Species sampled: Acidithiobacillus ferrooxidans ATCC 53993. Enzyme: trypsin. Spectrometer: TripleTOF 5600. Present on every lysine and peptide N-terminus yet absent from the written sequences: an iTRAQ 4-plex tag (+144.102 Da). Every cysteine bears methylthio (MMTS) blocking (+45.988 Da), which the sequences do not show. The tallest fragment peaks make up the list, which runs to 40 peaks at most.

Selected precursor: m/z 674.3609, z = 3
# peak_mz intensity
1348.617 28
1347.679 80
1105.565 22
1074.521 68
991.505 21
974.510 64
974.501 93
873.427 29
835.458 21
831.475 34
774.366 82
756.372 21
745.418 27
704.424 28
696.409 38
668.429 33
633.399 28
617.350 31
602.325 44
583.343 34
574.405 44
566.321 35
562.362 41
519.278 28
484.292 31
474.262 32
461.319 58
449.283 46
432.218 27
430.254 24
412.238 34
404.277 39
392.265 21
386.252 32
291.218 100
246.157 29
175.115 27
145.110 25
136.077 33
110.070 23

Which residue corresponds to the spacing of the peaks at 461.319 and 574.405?
The spacing of 113.086 matches leucine or isoleucine (L/I), whose residue mass is 113.084.

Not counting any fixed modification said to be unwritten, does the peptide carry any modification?
None.

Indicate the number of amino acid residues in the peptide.
Residue count: 16.

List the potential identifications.
GRAPGLYDMQDVLGLK, probability 0.99

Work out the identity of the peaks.
y1 291.22, y3 461.32, y4 574.41, b5 583.34, b7(2+) 430.25, b8 974.51, b9 1105.57, b11 1348.62, b3-NH3 412.24, b5-NH3 566.32, Y immonium 136.08, tag ion 145.11